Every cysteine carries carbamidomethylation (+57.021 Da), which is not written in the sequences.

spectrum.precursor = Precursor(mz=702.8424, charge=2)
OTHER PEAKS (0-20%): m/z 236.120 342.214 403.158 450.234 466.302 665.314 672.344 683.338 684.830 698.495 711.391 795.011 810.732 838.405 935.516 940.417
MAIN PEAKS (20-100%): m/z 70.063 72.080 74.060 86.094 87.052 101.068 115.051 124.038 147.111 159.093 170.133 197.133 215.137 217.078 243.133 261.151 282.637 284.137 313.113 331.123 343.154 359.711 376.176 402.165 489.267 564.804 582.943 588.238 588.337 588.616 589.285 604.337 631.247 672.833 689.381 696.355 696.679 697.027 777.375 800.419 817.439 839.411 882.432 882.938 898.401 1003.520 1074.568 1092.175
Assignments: imm(V) (72.080), imm(T) (74.060), imm(L/I) (86.094), b1 (115.051), y1 (147.111), imm(W) (159.093), y2 (261.151), b3-H2O (313.113), b3 (331.123), y3 (376.176), b4 (402.165), y4 (489.267), b5 (588.238), y5 (588.337), y6-NH3 (672.344), y6 (689.381), y7-NH3 (800.419), y7 (817.439), b8-H2O (898.401), y8 (1003.520), y9 (1074.568)
Rank 1: (carb)-ATDAWQTVLDNK
Reliability: fairly confident
Runners-up: none
PTMs: carbamylation on the N-terminus
Formula: C60H93N17O22
Calculated mass: 1403.6681 Da
Precursor error: +1.5 ppm
Share of listed intensity explained: 45%
Cleavages seen: 10 of 11
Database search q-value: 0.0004
Protein: ABC transporter substrate-binding protein (dppA, I3R0P6)
Species: Haloferax mediterranei
Neutral mass: 1403.670 Da
Residues whose order the peaks leave open: T2-D3

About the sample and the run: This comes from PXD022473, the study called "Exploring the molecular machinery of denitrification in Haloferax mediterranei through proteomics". The sample was taken from Haloferax mediterranei ATCC 33500. Sample conditions: strain: R-4 (ATCC 33500); material: membrane fraction (detergent micelles); genotype: wild type; treatment: anaerobic with 50 mM nitrate (denitrifying); time: 6 days anaerobic incubation; medium: 20% salt water with 0.5% yeast extract; extract: Triton X-100 solubilised membrane proteins; method: reversed-phase peptide LC, positive ESI QTOF, Auto MS/MS. Digestion: trypsin. The data were collected using CID fragmentation.